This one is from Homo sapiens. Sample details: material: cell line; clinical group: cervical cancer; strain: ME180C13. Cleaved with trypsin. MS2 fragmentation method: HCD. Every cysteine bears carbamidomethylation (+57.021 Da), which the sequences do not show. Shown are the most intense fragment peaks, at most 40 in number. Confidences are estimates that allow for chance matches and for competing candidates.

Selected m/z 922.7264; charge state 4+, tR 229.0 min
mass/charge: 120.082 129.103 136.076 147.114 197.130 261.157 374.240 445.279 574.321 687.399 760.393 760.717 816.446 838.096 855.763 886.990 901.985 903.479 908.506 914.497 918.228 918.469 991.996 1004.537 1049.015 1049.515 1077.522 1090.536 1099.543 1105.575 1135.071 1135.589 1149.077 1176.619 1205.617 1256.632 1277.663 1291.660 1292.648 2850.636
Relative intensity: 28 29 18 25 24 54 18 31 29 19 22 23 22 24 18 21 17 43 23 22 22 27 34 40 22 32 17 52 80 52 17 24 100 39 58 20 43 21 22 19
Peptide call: RLDQVEQELNELRETEGGTVLTATTSELEAINK selected as M+1
Conf.: strong
Elemental formula: C154H260N44O60; Calculated mass: 3685.8646 Da; Matched intensity: 71%; From protein: Structural maintenance of chromosomes protein 3 (SMC3, Q9UQE7); Order taken from the database: R1-E16
Assignments:
129.10: y1-H2O
147.11: y1
261.16: y2
374.24: y3
445.28: y4
574.32: y5
687.40: y6
816.45: y7
903.48: y8
918.23: parent-NH3++++
918.47: b15-H2O++
992.00: b16++
1004.54: y9
1049.02: b18++
1049.52: b18++ isotope
1090.54: b19-H2O++
1099.54: b19++
1105.58: y10
1149.08: b20++
1176.62: y11
1205.62: b21++
1277.66: y12
1291.66: b23++